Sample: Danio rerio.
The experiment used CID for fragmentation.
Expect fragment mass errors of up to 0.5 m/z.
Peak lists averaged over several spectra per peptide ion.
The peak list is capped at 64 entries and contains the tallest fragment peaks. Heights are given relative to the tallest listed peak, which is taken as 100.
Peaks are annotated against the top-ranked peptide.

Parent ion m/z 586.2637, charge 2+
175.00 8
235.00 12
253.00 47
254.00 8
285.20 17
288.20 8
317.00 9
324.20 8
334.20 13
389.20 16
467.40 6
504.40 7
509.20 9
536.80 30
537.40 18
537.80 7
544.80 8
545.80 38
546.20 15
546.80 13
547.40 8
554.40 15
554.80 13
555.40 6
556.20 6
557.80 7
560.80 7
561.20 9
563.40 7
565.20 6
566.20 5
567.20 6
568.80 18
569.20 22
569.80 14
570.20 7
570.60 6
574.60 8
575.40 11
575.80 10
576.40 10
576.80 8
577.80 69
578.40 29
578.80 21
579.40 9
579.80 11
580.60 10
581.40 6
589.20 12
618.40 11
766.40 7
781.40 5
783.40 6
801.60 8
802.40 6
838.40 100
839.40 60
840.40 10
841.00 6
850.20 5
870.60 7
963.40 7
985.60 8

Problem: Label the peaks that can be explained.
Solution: [(175.00, "y1"), (253.00, "y4 2+"), (288.20, "y2"), (334.20, "b2"), (389.20, "y3"), (504.40, "y4"), (554.40, "b4"), (618.40, "y5"), (766.40, "b6-NH3"), (781.40, "y6"), (783.40, "b6"), (838.40, "y7"), (839.40, "y7 13C"), (985.60, "y8")]

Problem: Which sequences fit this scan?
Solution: WM(ox)GYNDTIR
Chance of being right: 0.99

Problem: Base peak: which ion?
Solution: mz=838.40; ion=y7; description=the last 7 residues (GYNDTIR), charge 1+

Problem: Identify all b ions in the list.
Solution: b2, b4 and b6.

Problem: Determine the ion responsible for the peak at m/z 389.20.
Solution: Ion: y3. m/z: 389.20. Corresponds to the last 3 residues (TIR), charge 1+.

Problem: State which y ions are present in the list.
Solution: y1, y2, y3, y4, y5, y6, y7 and y8.